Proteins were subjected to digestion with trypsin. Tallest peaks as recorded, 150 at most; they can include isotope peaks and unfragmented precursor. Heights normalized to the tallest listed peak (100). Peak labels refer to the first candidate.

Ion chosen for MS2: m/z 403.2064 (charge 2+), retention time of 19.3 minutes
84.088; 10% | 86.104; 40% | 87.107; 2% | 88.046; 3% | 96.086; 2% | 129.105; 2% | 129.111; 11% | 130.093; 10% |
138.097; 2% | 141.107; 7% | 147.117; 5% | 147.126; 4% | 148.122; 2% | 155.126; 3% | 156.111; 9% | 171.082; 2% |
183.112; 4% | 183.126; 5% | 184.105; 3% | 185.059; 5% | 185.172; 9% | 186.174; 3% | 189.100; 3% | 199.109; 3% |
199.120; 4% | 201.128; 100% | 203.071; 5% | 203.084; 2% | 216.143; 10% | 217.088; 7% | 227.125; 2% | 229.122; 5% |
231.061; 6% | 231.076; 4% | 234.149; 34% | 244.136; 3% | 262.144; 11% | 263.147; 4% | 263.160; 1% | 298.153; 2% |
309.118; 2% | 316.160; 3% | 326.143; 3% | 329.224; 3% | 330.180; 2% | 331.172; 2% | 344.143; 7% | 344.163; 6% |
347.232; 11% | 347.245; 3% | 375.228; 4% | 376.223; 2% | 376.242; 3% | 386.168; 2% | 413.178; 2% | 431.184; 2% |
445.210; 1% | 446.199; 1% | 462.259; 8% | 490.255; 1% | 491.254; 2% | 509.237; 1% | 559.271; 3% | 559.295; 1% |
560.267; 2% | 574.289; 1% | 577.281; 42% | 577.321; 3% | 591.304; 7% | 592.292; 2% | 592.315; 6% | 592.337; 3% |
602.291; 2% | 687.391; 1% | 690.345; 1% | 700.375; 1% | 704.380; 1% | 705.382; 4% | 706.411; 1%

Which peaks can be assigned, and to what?
147.117 y1 +K
234.149 y2 +S
347.232 y3 +L
462.259 y4 +D
577.281 y5 +D
229.122 b2 +DI
344.143 b3 +D
129.105 y1-H2O
329.224 y3-H2O
559.271 y5-H2O
560.267 y5-NH3
326.143 b3-H2O
201.128 a2
431.184 internal-DDLS

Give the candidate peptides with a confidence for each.
  DIDDLSK (confidence 95%)

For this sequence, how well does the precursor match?
Theoretical m/z = 403.2005, thus error = +14.6 ppm.

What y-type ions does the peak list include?
y1, y2, y3, y4 and y5.

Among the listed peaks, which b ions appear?
b2 and b3.

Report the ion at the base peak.
At m/z 201.128: a2, corresponding to the first 2 residues (DI), charge 1+, minus CO.